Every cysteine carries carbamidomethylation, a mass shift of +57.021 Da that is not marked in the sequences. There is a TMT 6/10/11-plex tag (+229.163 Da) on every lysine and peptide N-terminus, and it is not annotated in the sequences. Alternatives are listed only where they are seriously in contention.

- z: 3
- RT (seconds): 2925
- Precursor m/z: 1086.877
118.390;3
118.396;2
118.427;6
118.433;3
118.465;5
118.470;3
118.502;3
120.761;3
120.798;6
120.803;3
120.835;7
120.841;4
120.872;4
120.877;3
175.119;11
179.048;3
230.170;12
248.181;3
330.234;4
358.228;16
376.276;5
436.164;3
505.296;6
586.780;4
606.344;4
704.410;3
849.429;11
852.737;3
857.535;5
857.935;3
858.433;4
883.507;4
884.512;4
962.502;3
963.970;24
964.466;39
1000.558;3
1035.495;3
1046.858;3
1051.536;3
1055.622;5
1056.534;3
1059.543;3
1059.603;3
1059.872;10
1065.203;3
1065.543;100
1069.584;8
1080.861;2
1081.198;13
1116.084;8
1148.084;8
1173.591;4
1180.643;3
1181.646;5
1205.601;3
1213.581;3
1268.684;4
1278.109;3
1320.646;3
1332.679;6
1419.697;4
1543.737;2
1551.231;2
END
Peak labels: [(175.119, "y1"), (704.410, "y6"), (962.502, "y8"), (1332.679, "y11"), (1148.084, "y19++"), (1205.601, "y20++"), (358.228, "b1"), (505.296, "b2"), (606.344, "b3"), (849.429, "b5"), (964.466, "b6"), (1035.495, "b7"), (586.780, "b8++"), (857.935, "b12++"), (963.970, "b14++"), (1213.581, "b18++"), (1278.109, "b19++"), (1268.684, "y11-CH4SO"), (1116.084, "y19-CH4SO++"), (1173.591, "y20-CH4SO++"), (330.234, "a1"), (1065.543, "prec-CH4SO+++"), (1080.861, "prec-H2O+++"), (1081.198, "prec-NH3+++"), (230.170, "cleaved tag"), (858.433, "b12++ M+1")]
Possible peptides:
* QFTQDDAHILCRPDQLEEEIM[+15.9949]GVIR (0.99)
Formula: C136[13C]4H225N38[15N]O46S2
Backbone bonds with an ion: 13 of 24
Protein match: Threonine--tRNA ligase (thrS, A0ABX6NJM7)
Taxon: Oceanidesulfovibrio marinus

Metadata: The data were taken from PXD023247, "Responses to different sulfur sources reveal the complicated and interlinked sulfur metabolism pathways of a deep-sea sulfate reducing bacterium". The sample derives from Oceanidesulfovibrio marinus. Sample details: run type: fraction series; strain: CS1; material: cells. Digestion protease: trypsin. Spectra were recorded on Q Exactive Plus using HCD fragmentation.